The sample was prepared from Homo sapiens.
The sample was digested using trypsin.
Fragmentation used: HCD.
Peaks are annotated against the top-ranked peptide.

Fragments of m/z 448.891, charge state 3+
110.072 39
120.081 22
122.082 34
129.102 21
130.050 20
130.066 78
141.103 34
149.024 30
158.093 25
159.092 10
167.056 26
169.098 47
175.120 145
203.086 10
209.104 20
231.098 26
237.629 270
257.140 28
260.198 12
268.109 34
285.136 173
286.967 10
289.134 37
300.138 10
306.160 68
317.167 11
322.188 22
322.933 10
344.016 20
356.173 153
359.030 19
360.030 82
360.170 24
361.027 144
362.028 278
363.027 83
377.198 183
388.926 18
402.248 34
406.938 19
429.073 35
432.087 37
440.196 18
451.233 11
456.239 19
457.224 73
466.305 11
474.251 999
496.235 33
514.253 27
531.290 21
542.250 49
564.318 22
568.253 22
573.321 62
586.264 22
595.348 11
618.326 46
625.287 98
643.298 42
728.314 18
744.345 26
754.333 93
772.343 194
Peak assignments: [(110.072, "Imm-H"), (120.081, "Imm-F"), (141.103, "int(PA-CO)"), (158.093, "y1-NH3"), (159.092, "Imm-W"), (169.098, "int(PA)"), (175.120, "y1"), (203.086, "int(AM)"), (209.104, "int(HA)"), (231.098, "int(TE)"), (237.629, "y4(2+)"), (257.140, "a2"), (285.136, "b2"), (289.134, "y2-NH3"), (300.138, "int(PAM)"), (306.160, "y2"), (356.173, "b3"), (360.170, "y3-NH3"), (377.198, "y3"), (456.239, "y4-H2O"), (457.224, "y4-NH3"), (474.251, "y4"), (496.235, "int(HAWT)"), (542.250, "b4"), (573.321, "y5"), (625.287, "b5-H2O"), (643.298, "b5"), (744.345, "a6"), (754.333, "b6-H2O"), (772.343, "b6")]
Assignment: FHAWTEVPAMR
Reliability: 99%
Formula: C62H89N17O15S | Share of listed intensity explained: 70% | Protein: Kelch-like protein 34 (KLHL34, Q8N239) | Taxon: Homo sapiens | Precursor neutral mass: 1343.651 Da | Residues the ladder does not order: F1-H2